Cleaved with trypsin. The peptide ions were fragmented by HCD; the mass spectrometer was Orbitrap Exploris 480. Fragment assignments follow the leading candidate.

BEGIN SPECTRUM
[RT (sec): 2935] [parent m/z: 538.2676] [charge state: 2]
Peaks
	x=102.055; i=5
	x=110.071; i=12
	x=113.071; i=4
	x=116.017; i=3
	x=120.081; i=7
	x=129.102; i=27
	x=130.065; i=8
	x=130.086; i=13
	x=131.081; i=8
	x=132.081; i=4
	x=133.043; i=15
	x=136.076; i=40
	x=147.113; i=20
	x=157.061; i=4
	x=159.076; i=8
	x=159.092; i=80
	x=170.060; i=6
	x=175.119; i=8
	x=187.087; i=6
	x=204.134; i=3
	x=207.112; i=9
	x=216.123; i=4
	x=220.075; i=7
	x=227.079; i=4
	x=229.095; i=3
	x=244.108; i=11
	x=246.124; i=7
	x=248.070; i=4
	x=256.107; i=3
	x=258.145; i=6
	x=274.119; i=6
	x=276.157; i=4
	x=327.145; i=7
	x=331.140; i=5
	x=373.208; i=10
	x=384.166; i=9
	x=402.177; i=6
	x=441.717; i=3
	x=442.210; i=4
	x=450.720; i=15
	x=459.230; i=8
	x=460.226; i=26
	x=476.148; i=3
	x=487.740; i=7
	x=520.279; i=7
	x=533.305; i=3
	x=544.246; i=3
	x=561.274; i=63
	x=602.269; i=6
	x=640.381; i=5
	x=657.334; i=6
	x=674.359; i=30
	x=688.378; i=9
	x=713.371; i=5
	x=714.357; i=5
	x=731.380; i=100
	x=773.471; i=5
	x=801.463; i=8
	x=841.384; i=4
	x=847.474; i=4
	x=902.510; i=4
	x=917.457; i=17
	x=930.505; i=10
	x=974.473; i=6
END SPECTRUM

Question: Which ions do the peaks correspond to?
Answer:
175.119  y(1) +R
460.226  y(4) +GNN
561.274  y(5) +T
674.359  y(6) +L
731.380  y(7) +G
917.457  y(8) +W
459.230  y(8)++
159.076  b(2) +AS
402.177  b(4) +WG
544.246  y(5)-NH3
657.334  y(6)-NH3
713.371  y(7)-H2O
714.357  y(7)-NH3
450.720  y(8)-NH3++
327.145  b(3)-H2O
384.166  b(4)-H2O
131.081  a(2)
229.095  internal NN
244.108  internal WG
246.124  internal SW-CO
256.107  internal SW-H2O
274.119  internal SW
331.140  internal SWG
159.092  Imm-W

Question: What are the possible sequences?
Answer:
1. ASWGLTGNNR, probability 99%

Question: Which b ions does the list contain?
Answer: b2 and b4.